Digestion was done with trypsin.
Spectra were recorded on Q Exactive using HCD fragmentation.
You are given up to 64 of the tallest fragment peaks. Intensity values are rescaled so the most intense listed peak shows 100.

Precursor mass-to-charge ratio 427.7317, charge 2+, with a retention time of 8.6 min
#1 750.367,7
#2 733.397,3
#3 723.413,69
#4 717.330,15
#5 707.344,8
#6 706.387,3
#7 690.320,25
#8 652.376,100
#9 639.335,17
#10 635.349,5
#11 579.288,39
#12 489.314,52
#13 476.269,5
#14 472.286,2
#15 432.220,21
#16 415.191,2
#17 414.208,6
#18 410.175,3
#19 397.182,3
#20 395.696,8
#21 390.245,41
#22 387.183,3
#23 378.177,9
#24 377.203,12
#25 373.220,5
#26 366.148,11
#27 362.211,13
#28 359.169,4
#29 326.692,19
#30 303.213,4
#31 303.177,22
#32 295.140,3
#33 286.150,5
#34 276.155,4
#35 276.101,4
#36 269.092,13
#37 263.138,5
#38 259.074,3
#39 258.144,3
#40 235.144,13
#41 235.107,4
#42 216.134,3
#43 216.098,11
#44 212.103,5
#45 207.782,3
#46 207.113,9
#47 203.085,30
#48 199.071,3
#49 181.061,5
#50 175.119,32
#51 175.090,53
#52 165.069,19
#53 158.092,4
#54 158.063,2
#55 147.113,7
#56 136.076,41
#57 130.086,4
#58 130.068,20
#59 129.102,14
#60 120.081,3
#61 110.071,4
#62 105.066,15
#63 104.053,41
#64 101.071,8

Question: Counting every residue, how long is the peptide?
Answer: The peptide is 7 residues long.

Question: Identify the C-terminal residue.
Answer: It is arginine (R).

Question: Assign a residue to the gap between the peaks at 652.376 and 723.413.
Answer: The difference is 71.037, which corresponds to alanine (A), residue mass 71.037.

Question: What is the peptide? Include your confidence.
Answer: MAYVSKR
Certainty: 99%

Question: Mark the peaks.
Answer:
y1 175.119
y2 303.213
y3 390.245
y4 489.314
y5 652.376
y5^2 326.692
y6 723.413
y6^2 362.211
b2 203.085
b3 366.148
y1-17 158.092
y3-17 373.220
y4-17 472.286
y5-17 635.349
y6-17 706.387
a2 175.090
internal AY-28 207.113
internal SK 216.134
internal AY 235.107
internal YV-28 235.144
internal YV 263.138
immonium M 104.053
immonium Y 136.076

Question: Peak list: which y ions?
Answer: y1, y2, y3, y4, y5 and y6.